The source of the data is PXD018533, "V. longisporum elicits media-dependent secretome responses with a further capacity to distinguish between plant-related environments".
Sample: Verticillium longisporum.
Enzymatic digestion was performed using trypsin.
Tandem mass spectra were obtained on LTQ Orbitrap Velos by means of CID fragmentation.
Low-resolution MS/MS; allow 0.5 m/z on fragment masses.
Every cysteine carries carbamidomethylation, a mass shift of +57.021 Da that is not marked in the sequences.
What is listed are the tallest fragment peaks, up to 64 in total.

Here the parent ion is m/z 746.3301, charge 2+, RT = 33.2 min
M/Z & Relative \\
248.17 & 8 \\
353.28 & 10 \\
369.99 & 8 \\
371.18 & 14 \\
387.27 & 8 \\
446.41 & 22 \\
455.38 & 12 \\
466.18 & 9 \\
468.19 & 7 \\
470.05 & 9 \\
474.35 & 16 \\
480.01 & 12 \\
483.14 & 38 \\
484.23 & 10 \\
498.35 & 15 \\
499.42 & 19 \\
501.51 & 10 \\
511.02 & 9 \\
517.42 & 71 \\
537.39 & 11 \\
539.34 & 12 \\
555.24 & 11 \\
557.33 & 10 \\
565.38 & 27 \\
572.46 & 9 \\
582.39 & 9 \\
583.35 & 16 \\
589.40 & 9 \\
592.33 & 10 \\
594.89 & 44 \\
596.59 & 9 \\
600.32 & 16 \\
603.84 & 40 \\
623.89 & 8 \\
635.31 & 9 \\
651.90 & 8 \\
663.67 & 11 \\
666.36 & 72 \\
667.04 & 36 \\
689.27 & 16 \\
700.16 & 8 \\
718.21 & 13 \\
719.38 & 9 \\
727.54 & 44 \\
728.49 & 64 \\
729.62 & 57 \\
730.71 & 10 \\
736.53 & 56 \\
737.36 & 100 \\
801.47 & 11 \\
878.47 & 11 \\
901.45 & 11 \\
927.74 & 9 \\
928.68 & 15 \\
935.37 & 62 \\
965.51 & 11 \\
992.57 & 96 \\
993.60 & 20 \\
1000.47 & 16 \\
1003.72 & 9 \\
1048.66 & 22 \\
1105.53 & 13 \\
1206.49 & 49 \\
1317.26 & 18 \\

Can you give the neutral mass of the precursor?
Take the m/z, subtract 1.00728, multiply what remains by 2, and you get 1490.646 Da.

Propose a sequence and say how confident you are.
VWTGLGCEDSPDR, 0.99

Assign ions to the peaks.
y3 or b3 at 387.27; y8^2 at 468.19; y4 at 474.35; b5-18 at 539.34; b5 at 557.33; y5 at 589.40; y11^2 at 603.84; y6-18 at 700.16; y6 at 718.21; precursor-18^2 at 737.36; y7 at 878.47; y8 at 935.37; b9-18 at 1000.47; y9 at 1048.66; y10 or b10 at 1105.53; y11 at 1206.49

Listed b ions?
b5.